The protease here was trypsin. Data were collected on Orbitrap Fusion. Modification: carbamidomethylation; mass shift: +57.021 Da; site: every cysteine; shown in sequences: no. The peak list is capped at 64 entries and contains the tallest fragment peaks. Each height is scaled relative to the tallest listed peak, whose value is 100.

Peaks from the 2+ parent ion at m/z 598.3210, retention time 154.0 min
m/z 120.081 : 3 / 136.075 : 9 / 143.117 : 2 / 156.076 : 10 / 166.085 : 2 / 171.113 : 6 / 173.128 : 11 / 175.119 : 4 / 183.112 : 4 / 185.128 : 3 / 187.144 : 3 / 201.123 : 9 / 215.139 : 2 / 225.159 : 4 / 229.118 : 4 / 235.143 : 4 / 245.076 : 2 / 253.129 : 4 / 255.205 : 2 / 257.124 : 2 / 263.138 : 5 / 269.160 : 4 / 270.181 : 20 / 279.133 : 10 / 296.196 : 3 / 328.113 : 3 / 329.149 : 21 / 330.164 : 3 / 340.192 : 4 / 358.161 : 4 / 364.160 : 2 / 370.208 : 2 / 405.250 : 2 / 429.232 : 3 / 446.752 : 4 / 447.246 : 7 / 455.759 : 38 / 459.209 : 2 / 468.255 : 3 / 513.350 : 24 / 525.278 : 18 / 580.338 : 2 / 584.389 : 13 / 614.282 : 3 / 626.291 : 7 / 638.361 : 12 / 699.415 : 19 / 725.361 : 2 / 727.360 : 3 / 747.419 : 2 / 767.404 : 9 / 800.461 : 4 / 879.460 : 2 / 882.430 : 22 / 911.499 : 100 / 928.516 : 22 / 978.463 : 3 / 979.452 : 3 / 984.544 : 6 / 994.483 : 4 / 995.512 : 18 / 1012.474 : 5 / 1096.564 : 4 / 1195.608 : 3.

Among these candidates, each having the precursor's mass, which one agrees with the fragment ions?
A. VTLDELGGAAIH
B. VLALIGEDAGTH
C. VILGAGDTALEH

Candidate A. The number of matched b and y ions is 13 for A, 3 for B and 2 for C.

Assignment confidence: 99%
Marked peaks: 156.08: y1; 173.13: a2; 183.11: b2-H2O; 201.12: b2; 257.12: internal GGAA; 263.14: y6²⁺; 269.16: y2; 296.20: b3-H2O; 330.16: internal TLD; 340.19: y3; 358.16: internal LDE; 429.23: b4; 459.21: internal TLDE; 468.26: y5; 525.28: y6; 638.36: y7; 767.40: y8; 882.43: y9; 995.51: y10; 1096.56: y11